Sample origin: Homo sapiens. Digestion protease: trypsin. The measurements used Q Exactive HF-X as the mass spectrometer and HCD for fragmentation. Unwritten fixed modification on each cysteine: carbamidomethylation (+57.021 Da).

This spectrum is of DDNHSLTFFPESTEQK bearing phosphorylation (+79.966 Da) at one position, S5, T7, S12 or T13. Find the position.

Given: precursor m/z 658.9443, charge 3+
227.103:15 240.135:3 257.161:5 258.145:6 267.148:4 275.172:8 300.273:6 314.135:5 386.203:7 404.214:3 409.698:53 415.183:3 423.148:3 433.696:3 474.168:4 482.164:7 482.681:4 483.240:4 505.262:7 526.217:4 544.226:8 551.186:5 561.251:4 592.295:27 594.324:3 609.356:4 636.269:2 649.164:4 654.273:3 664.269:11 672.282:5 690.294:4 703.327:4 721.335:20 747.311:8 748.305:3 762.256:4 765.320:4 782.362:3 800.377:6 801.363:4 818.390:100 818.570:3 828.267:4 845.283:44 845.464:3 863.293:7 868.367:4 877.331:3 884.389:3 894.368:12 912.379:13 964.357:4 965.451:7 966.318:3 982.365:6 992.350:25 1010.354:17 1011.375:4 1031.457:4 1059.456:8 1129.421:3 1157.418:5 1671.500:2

With the modification at S5, the peptide reads DDNHS(ph)LTFFPESTEQK. Putting the modification on S5 matches b5+ at 649.164 and b6+ at 762.256; putting it on T7 does not. With the modification on S5 there is a fit to y7++ at 409.698, y5+ at 592.295 and y7+ at 818.390; with it on S12 there is not. Fits S5, not T13: y7++ at 409.698, y5+ at 592.295 and y7+ at 818.390.

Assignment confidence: 99%
Identified fragments:
y7+: 818.390
y7++: 409.698
b7-H2O+: 845.283
y5+: 592.295
b8-H2O+: 992.350
y6+: 721.335
b8+: 1010.354
int. PE: 227.103
b8-H3PO4+: 912.379
b6-H3PO4+: 664.269
int. PESTE: 544.226
y2+: 275.172
b9-H3PO4+: 1059.456
y4+: 505.262
y8+: 965.451
b7+: 863.293
y3-H2O+: 386.203
b4+: 482.164
y2-NH3+: 258.145
y7-H2O+: 800.377
a8+: 982.365
int. PES: 314.135
b5-H3PO4+: 551.186
int. PESTEQ: 672.282
y2-H2O+: 257.161
b9+: 1157.418
b7-H3PO4+: 765.320
b6+: 762.256
b5+: 649.164
y8++: 483.240
y6-H2O+: 703.327
y7-NH3+: 801.363
b7-H2O++: 423.148
int. PEST: 415.183
y3+: 404.214